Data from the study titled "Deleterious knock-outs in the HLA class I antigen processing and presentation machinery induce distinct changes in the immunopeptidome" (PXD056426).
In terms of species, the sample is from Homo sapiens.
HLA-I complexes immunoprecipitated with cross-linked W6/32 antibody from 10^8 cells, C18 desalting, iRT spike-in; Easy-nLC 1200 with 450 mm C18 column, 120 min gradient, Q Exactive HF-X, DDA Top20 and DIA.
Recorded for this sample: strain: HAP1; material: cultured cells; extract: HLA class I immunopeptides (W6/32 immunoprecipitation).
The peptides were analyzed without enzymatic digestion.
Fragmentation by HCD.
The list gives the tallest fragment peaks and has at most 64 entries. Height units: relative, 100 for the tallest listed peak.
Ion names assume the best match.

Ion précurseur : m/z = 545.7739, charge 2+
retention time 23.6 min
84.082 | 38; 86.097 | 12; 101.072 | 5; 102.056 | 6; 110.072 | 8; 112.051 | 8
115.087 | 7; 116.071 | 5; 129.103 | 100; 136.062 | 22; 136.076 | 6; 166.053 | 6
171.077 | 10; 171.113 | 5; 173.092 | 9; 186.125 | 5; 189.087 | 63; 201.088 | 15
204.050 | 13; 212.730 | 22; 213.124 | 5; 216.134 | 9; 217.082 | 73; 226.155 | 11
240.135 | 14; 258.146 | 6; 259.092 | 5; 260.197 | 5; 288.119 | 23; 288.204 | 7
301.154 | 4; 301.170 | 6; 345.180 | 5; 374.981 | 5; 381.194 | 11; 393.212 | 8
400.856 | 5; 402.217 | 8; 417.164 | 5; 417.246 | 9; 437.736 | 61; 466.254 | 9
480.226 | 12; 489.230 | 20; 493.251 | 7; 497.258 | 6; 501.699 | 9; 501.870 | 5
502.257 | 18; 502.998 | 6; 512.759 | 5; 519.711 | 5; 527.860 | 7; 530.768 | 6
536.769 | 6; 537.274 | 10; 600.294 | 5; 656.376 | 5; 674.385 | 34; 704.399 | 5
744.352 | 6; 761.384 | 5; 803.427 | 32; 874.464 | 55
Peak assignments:
m/z 84.082: imm(K-NH3)
m/z 86.097: imm(L/I)
m/z 102.056: imm(E)
m/z 173.092: int EA-CO
m/z 189.087: a2
m/z 201.088: int EA
m/z 217.082: b2
m/z 240.135: int EK-H2O
m/z 258.146: int EK
m/z 259.092: int EE
m/z 288.119: b3
m/z 288.204: y2
m/z 393.212: y6-H2O 2+
m/z 402.217: y6 2+
m/z 417.164: b4
m/z 417.246: y3
m/z 437.736: y7 2+
m/z 480.226: b8 2+
m/z 493.251: y8-H2O 2+
m/z 502.257: y8 2+
m/z 536.769: parent-H2O 2+
m/z 656.376: y5-H2O
m/z 674.385: y5
m/z 803.427: y6
m/z 874.464: y7
Putative peptide: SEAEEKERL
Chance of being right: 99%
Modifications: none | Chemical formula: C44H75N13O19 | Theoretical neutral mass: 1089.5302 Da | Protein: Hepatocyte growth factor-regulated tyrosine kinase substrate (HGS, O14964) | Neutral mass: 1089.533 Da